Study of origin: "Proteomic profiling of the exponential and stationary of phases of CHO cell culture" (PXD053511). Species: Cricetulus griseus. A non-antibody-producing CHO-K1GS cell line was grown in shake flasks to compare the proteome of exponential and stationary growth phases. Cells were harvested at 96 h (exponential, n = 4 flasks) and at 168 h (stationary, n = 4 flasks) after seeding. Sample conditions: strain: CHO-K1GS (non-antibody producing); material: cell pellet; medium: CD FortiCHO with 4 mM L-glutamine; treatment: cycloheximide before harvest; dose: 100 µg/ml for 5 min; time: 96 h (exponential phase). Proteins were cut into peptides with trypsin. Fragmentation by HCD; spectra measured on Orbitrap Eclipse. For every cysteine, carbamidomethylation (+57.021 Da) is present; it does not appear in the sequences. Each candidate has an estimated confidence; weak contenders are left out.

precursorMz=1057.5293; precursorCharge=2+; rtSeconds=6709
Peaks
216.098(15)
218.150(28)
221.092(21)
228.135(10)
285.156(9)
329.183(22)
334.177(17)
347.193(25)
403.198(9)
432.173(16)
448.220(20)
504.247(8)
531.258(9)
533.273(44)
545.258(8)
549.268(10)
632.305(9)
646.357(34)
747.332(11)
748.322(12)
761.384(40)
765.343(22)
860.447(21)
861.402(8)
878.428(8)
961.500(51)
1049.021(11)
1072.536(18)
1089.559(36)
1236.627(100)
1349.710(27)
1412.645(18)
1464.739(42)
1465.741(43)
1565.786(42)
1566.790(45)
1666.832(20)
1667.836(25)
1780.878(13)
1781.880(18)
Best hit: YGINTTDIFQTVDLWEAK
Probability correct: 99%
Modifications: none; Calculated monoisotopic mass: 2113.0368 Da; Precursor error: +3.4 ppm; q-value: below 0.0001; Protein: Transgelin (Tagln2, G3H7Z2); Position in protein: 103-120; Stretches of unproven order: Y1-G2, A17-K18
Marked peaks: 216.098 = internal-NT, 218.150 = y2, 221.092 = b2, 228.135 = internal-IN, 285.156 = internal-GIN, 329.183 = y3-H2O, 334.177 = b3, 347.193 = y3, 432.173 = internal-NTTD, 448.220 = b4, 504.247 = internal-DIFQ, 531.258 = b5-H2O, 533.273 = y4, 549.268 = b5, 632.305 = b6-H2O, 646.357 = y5, 747.332 = b7-H2O, 748.322 = b7-NH3, 761.384 = y6, 765.343 = b7, 860.447 = y7, 861.402 = b8-NH3, 878.428 = b8, 961.500 = y8, 1049.021 = parent-NH3++, 1072.536 = y9-NH3, 1089.559 = y9, 1236.627 = y10, 1349.710 = y11, 1464.739 = y12, 1465.741 = y12 iso1, 1565.786 = y13, 1566.790 = y13 iso1, 1666.832 = y14, 1667.836 = y14 iso1, 1780.878 = y15, 1781.880 = y15 iso1